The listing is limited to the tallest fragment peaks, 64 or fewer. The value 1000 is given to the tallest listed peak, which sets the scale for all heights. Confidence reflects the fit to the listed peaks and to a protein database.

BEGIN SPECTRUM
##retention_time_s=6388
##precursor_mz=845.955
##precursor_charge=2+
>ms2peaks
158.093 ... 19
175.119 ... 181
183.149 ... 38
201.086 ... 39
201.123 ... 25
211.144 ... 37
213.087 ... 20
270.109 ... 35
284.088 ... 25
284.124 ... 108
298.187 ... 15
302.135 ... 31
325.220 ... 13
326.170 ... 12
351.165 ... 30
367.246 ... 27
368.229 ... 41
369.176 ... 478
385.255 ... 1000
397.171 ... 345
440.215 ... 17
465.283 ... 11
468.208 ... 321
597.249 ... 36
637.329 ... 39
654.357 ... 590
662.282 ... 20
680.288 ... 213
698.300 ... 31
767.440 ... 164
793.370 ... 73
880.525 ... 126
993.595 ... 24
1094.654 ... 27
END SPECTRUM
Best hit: [Gln->pyro-Glu]-QGDIAETILLPGDPLR
Confidence in the match: 99%
Modified residues: cyclisation to pyroglutamate on the N-terminus; Formula: C75H123N19O25; Explained intensity: 97%; Residues the ladder does not order: Q1-D3, P11-D13, P14-L15
Ions assigned:
  385.26 y3
  654.36 y6
  369.18 a4
  397.17 b4
  468.21 b5
  680.29 b7-H2O
  175.12 y1
  767.44 y7
  880.53 y8
  284.12 int(AET-H2O)
  793.37 b8-H2O
  368.23 y3-NH3
  201.09 int(AE)
  637.33 y6-NH3
  183.15 int(LP-CO)
  211.14 int(LP)
  597.25 b6
  270.11 int(PGD)
  698.30 b7
  302.14 int(AET)
  1094.65 y10
  367.25 y3-H2O
  284.09 b3
  213.09 int(DP)
  158.09 y1-NH3
  440.22 a5
  326.17 int(DPL)

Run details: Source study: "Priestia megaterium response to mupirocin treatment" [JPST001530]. The sample is from Priestia megaterium NBRC 15308 = ATCC 14581. Sample conditions: strain: NBRC 15308 (ATCC 14581). Proteolytic enzyme: trypsin. Note that the instrument was Q Exactive.